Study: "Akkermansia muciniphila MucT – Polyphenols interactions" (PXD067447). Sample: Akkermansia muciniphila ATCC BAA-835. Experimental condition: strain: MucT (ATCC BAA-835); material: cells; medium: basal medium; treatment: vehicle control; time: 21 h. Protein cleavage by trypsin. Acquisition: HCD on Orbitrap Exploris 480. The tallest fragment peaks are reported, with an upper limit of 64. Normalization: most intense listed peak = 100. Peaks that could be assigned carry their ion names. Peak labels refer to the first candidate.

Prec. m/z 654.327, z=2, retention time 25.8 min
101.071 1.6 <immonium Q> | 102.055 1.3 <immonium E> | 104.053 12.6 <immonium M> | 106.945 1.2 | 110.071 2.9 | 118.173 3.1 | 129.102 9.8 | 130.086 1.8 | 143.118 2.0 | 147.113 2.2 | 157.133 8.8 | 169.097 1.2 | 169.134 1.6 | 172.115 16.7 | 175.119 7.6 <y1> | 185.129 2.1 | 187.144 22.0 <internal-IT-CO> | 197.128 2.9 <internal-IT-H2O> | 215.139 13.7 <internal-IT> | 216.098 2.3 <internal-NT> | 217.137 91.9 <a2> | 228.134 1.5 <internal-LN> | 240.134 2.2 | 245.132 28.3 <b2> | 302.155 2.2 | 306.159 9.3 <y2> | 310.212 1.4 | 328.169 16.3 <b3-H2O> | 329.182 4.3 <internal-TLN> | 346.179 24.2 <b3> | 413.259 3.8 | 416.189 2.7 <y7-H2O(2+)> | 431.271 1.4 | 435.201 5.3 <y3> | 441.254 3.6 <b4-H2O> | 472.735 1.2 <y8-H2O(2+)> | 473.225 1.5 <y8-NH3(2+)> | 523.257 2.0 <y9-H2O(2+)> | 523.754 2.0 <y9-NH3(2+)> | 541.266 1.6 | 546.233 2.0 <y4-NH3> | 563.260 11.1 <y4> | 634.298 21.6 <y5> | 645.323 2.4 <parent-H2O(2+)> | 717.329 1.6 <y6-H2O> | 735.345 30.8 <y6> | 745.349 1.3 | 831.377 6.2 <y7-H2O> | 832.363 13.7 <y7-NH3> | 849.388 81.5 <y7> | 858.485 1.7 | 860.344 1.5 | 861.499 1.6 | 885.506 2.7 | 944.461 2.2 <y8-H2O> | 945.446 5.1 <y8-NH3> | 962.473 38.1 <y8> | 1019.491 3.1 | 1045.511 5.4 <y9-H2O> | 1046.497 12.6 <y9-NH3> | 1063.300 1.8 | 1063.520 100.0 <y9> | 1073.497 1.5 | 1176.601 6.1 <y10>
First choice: MITLNTAQEMR
Probability correct: 99%
Mods: none; Intensity explained: 88%; Bond coverage: 10 of 10; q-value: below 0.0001; Source protein: N-acylglucosamine 2-epimerase (Amuc_1947, B2UNP4); Position in protein: 178-188; Protein's organism: Akkermansia muciniphila; Order taken from the database: none